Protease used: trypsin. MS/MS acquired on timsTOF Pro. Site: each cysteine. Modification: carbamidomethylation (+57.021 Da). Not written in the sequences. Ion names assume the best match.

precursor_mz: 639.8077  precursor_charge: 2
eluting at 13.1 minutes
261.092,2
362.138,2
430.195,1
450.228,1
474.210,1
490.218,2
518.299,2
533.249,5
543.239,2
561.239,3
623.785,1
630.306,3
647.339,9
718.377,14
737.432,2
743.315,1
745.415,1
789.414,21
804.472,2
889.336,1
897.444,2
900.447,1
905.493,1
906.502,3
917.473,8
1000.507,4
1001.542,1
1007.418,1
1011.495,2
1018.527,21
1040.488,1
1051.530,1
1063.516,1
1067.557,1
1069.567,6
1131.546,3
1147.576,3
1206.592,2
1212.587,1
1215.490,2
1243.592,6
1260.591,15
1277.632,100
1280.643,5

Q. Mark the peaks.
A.
b2: 261.092
b3: 362.138
int ETQA: 430.195
y8-H2O(2+): 450.228
y4: 518.299
b5: 561.239
y5-NH3: 630.306
y5: 647.339
y6: 718.377
b7-H2O: 743.315
y7: 789.414
y8-NH3: 900.447
y8: 917.473
y9-H2O: 1000.507
y9: 1018.527
y10: 1147.576

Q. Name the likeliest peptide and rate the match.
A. METQAAEETLR, 0.99